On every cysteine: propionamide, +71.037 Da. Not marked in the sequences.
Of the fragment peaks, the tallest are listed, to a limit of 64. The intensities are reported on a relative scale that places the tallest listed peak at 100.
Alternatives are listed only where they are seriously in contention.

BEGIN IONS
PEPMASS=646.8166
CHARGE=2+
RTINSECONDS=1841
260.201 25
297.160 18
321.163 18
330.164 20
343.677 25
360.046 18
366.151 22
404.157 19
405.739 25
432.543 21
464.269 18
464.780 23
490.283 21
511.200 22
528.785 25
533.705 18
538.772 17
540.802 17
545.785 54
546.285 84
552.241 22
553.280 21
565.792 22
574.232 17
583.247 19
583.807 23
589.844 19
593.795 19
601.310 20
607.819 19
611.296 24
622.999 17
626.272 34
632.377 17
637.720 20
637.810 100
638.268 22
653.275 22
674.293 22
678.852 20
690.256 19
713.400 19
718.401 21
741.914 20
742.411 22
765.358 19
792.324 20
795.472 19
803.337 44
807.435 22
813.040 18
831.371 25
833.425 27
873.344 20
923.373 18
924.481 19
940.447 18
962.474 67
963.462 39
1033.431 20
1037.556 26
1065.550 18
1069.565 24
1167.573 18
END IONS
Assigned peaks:
260.201,y2
490.283,y4
718.401,y6
833.425,y7
962.474,y8
545.785,y9^2
690.256,b6
803.337,b7
1033.431,b9
637.810,prec-H2O^2
330.164,internal-DIT
Possible identities: {"SDKEDDITELK": "99%"}
Mods: none
Calculated monoisotopic mass: 1291.6143 Da
Explained intensity: 26%
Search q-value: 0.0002
From protein: Rap1 GTPase-GDP dissociation stimulator 1 (RAP1GDS1, P52306)
Order not fixed by the main ion series: S1-D2, T8-E9, L10-K11

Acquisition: The sample originates from Homo sapiens. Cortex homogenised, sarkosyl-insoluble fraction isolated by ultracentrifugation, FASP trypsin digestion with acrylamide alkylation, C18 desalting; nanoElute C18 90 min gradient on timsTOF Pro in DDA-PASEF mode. Sample details: material: cerebral cortex; clinical group: chronic traumatic encephalopathy; extract: sarkosyl-insoluble fraction. The enzyme used for digestion was trypsin. MS/MS acquired on timsTOF Pro.